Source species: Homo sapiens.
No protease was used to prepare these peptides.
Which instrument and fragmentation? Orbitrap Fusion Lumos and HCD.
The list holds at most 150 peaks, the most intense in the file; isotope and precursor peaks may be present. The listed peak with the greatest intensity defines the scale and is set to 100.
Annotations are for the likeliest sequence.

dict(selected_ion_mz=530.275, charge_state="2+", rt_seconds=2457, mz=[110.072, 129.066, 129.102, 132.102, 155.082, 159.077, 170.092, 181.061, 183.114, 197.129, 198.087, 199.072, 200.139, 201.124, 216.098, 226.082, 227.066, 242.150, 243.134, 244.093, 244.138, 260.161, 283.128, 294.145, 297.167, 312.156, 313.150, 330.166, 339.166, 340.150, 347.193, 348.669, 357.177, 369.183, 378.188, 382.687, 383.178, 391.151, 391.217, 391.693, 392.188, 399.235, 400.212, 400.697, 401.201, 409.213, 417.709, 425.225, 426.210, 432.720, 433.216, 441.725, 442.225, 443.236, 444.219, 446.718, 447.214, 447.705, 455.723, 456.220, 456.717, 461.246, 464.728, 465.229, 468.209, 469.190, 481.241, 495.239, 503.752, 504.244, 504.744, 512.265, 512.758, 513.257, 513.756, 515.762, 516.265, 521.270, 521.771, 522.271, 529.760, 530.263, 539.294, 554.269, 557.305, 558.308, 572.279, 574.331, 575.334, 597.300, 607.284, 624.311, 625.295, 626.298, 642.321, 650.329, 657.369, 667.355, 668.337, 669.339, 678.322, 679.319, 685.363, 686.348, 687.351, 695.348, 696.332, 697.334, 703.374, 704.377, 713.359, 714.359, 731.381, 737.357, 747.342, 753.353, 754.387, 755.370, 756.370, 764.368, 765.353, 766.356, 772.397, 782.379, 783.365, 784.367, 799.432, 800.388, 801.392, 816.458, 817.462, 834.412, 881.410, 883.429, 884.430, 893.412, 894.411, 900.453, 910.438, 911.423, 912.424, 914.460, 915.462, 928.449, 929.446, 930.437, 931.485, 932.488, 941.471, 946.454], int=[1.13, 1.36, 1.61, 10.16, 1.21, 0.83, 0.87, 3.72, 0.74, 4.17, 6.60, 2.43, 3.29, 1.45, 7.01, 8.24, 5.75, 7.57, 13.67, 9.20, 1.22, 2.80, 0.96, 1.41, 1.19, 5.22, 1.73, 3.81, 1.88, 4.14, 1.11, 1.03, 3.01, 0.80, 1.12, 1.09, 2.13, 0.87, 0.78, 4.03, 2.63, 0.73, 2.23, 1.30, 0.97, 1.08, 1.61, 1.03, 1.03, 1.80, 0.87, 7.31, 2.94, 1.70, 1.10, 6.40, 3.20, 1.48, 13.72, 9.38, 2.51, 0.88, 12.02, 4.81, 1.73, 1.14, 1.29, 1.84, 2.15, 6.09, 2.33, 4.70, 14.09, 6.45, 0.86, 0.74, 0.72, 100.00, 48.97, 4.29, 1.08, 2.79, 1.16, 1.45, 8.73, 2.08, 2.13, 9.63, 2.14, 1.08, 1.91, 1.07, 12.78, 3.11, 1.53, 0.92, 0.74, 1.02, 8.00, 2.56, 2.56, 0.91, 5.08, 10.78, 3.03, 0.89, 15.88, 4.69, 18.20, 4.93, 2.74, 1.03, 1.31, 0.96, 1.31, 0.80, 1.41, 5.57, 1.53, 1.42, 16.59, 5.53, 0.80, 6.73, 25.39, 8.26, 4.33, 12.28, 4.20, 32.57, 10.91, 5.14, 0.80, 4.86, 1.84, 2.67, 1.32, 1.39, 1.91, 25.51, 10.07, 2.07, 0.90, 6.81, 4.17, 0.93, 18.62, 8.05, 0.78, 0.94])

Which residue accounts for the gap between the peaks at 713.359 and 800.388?
The spacing comes out at 87.029. That corresponds to serine (S), residue mass 87.032.

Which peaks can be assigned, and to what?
[(132.102, "y1 +L"), (260.161, "y2 +Q"), (347.193, "y3 +S"), (574.331, "y5 +RA"), (703.374, "y6 +E"), (816.458, "y7 +L"), (931.485, "y8 +D"), (244.093, "b2 +QD"), (357.177, "b3 +L"), (642.321, "b5 +ER"), (713.359, "b6 +A"), (800.388, "b7 +S"), (400.697, "b7²⁺"), (928.449, "b8 +Q"), (464.728, "b8²⁺"), (242.150, "y2-H2O"), (243.134, "y2-NH3"), (330.166, "y3-NH3"), (557.305, "y5-NH3"), (685.363, "y6-H2O"), (686.348, "y6-NH3"), (799.432, "y7-NH3"), (914.460, "y8-NH3"), (226.082, "b2-H2O"), (227.066, "b2-NH3"), (339.166, "b3-H2O"), (340.150, "b3-NH3"), (468.209, "b4-H2O"), (469.190, "b4-NH3"), (624.311, "b5-H2O"), (625.295, "b5-NH3"), (313.150, "b5-NH3²⁺"), (695.348, "b6-H2O"), (696.332, "b6-NH3"), (348.669, "b6-NH3²⁺"), (782.379, "b7-H2O"), (783.365, "b7-NH3"), (391.693, "b7-H2O²⁺"), (392.188, "b7-NH3²⁺"), (910.438, "b8-H2O"), (911.423, "b8-NH3"), (455.723, "b8-H2O²⁺"), (216.098, "a2"), (772.397, "a7"), (900.453, "a8"), (521.270, "p-H2O²⁺"), (159.077, "internal AS"), (399.235, "internal LER"), (443.236, "internal RASQ"), (444.219, "internal ERAS"), (244.138, "y2-NH3 M+1"), (401.201, "b7²⁺ M+1"), (465.229, "b8²⁺ M+1"), (521.771, "p-H2O²⁺ M+1"), (522.271, "p-H2O²⁺ M+2"), (558.308, "y5-NH3 M+1"), (575.334, "y5 M+1"), (626.298, "b5-NH3 M+1"), (687.351, "y6-NH3 M+1"), (697.334, "b6-NH3 M+1"), (704.377, "y6 M+1"), (714.359, "b6 M+1"), (784.367, "b7-NH3 M+1"), (801.392, "b7 M+1"), (817.462, "y7 M+1"), (912.424, "b8-NH3 M+1"), (915.462, "y8-NH3 M+1"), (929.446, "b8 M+1"), (932.488, "y8 M+1")]

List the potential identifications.
* QDLERASQL (high, 99%)